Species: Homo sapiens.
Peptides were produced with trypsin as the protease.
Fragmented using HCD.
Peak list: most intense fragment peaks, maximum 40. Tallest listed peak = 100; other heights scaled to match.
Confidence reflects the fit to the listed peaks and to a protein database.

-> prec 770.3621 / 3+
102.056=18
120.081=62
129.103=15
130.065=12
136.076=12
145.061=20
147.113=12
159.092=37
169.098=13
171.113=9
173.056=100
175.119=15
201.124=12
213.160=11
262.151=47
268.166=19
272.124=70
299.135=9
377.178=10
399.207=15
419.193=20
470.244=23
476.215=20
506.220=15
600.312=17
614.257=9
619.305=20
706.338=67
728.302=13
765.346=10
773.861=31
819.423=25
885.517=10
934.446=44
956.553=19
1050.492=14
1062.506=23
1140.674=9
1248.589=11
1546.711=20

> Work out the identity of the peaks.
175.12  y1 +R
262.15  y2 +S
377.18  y3 +D
506.22  y4 +E
619.31  y5 +L
706.34  y6 +S
819.42  y7 +I
934.45  y8 +D
1062.51  y9 +Q
1248.59  y10 +W
1546.71  y13 +PSN
773.86  y13^2
173.06  b1 +[+43.0058]-E
272.12  b2 +V
419.19  b3 +F
476.22  b4 +G
765.35  y13-17^2
145.06  a1
201.12  internal SL
299.14  internal PSN
728.30  internal PSNWQD
102.06  imm E
120.08  imm F
159.09  imm W

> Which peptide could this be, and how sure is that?
[+43.0058]-EVFGSSLPSNWQDISLEDSR (prob. 99%)

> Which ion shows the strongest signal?
m/z 173.056 is labelled b1, which refers to the first residue (E), charge 1+.

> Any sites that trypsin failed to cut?
No missed sites.

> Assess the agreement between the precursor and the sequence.
m/z (calc) = 770.3609; error = +1.6 ppm.

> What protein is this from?
Large ribosomal subunit protein mL50 (MRPL50, Q8N5N7), residues 76 to 95.